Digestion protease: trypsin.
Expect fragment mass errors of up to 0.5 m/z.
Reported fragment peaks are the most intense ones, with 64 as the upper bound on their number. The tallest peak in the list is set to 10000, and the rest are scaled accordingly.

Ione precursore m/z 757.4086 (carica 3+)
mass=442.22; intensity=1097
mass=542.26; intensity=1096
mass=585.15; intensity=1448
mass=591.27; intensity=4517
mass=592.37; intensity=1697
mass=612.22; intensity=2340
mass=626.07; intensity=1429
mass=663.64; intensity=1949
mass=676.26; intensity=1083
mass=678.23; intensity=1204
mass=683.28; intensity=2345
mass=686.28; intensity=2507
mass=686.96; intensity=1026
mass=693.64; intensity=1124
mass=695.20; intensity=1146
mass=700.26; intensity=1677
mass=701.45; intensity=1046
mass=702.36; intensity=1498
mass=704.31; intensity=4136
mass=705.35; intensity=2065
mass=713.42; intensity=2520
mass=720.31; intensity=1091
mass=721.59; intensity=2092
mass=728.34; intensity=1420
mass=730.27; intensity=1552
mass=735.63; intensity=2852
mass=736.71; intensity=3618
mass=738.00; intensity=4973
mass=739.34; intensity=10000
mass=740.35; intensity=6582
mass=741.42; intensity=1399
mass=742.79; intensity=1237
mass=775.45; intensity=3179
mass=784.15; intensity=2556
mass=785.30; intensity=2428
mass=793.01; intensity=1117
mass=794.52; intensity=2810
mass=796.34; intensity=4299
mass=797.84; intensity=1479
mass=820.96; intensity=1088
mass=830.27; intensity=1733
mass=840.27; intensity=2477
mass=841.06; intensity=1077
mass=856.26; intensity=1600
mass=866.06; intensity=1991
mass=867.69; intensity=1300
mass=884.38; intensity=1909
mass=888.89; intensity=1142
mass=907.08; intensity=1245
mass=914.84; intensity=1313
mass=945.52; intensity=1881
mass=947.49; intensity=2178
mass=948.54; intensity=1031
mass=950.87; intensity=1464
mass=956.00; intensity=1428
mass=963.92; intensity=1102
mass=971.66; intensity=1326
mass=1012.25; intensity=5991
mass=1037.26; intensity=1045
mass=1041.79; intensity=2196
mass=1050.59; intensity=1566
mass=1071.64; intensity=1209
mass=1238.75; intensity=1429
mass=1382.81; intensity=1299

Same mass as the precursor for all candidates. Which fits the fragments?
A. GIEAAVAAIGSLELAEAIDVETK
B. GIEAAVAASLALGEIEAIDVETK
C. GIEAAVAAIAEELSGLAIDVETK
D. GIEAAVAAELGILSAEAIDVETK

It's C: GIEAAVAAIAEELSGLAIDVETK.

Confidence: very strong
Marked peaks:
442.22: b5
591.27: y5
592.37: y5 isotope
612.22: b7
683.28: b8
686.28: y6-H2O
702.36: y13^2+
704.31: y6
705.35: y6 isotope
738.00: y14^2+
739.34: b16-H2O^2+
775.45: y7
784.15: b17^2+
794.52: y15^2+
796.34: b9
888.89: b19-H2O^2+
914.84: y18^2+
945.52: y9
947.49: b20^2+
1012.25: b21^2+
1050.59: y21^2+